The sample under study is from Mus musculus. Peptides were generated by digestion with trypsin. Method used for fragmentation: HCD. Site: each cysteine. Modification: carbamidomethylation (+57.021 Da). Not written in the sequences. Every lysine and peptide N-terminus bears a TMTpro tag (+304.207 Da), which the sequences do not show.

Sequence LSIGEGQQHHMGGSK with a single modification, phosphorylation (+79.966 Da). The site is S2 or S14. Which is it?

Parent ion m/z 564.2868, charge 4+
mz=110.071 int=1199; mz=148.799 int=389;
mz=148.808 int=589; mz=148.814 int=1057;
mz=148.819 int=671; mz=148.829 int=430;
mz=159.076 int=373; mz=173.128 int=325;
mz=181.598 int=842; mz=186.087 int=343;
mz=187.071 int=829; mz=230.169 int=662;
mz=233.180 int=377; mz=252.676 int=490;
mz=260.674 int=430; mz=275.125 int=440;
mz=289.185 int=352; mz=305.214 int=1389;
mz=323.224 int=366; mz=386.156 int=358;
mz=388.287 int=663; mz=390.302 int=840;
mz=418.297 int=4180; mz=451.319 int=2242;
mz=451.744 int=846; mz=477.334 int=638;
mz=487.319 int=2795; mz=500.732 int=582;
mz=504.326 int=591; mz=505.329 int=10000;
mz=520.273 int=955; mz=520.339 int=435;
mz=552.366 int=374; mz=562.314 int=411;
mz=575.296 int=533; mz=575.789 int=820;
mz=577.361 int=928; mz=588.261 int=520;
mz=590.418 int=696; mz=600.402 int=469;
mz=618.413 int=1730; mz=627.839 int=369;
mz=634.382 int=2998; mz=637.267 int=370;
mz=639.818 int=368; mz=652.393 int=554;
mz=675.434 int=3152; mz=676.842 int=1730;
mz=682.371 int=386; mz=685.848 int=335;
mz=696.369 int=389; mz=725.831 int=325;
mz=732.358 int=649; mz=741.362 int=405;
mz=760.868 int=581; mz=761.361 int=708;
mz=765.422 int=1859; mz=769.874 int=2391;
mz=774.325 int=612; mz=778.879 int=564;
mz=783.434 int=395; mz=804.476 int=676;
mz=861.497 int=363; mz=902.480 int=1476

The position is S14, as in LSIGEGQQHHMGGS[+79.9663]K. A fit to b2 at 505.329, b3 at 618.413 and b4 at 675.434 is obtained with S14 and not with S2.

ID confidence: 99%
Interpreted peaks:
451.319 y1
732.358 y4
500.732 y6++
725.831 y10++
418.297 b1
505.329 b2
618.413 b3
675.434 b4
804.476 b5
861.497 b6
627.839 b9++
696.369 b10++
520.339 y2-H3PO4
260.674 y2-H3PO4++
577.361 y3-H3PO4
289.185 y3-H3PO4++
634.382 y4-H3PO4
765.422 y5-H3PO4
902.480 y6-H3PO4
451.744 y6-H3PO4++
520.273 y7-H3PO4++
676.842 y10-H3PO4++
741.362 y11-H3PO4++
769.874 y12-H3PO4++
487.319 b2-H2O
600.402 b3-H2O
390.302 a1
477.334 a2
590.418 a3
159.076 internal GE-CO
186.087 internal GQ
187.071 internal GE
275.125 internal HH
110.071 imm. H
305.214 whole tag